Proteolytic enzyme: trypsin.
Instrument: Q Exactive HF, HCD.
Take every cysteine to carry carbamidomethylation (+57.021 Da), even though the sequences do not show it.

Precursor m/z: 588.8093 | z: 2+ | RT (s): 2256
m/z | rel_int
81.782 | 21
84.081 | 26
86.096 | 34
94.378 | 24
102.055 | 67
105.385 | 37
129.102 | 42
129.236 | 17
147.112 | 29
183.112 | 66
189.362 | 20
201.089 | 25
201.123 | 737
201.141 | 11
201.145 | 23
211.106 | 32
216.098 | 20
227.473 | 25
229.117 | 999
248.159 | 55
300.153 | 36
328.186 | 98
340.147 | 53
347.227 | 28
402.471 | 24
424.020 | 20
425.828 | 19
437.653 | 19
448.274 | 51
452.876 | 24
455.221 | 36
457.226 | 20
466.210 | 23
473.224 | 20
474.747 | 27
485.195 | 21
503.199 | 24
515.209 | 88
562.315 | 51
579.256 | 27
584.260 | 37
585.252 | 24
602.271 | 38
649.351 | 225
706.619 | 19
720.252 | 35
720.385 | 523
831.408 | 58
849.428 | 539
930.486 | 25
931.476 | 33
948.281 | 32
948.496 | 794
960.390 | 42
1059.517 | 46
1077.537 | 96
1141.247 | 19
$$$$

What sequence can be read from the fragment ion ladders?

Converting the precursor at m/z 588.8093 (2+) to neutral mass gives 1175.604 Da.

y ladder, starting at 19.018 for water plus a proton, read from the C-terminus:
y1 147.112: +128.094 = K
y2 248.159: +101.047 = T
y3 347.227: +99.068 = V
y4 448.274: +101.047 = T
y5 562.315: +114.041 = N
y6 649.351: +87.036 = S
y7 720.385: +71.034 = A
y8 849.428: +129.043 = E
y9 948.496: +99.068 = V
y10 1077.537: +129.041 = E
Last y ion to MH+: 99.07 = V

In the b series, reading runs from the N-terminus and begins at a proton (1.007):
b2 229.117: +228.110 = a gap, perhaps D + L/I, or E + V, or M + P
b3 328.186: +99.069 = V
b4 457.226: +129.040 = E

The peptide VEVEASNTVTK is the match, with a theoretical mass of 1175.603 Da.

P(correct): 0.99
Assignments: {"229.12": "b2", "948.50": "y9", "201.12": "a2", "849.43": "y8", "720.39": "y7", "649.35": "y6", "328.19": "b3", "1077.54": "y10", "102.06": "imm(E)", "831.41": "y8-H2O", "248.16": "y2", "562.32": "y5", "448.27": "y4", "1059.52": "y10-H2O", "129.10": "y1-H2O", "300.15": "int. VEA", "931.48": "y9-NH3", "211.11": "b2-H2O", "147.11": "y1", "347.23": "y3", "474.75": "y9++", "84.08": "imm(K-NH3)", "930.49": "y9-H2O", "457.23": "b4", "216.10": "int. NT"}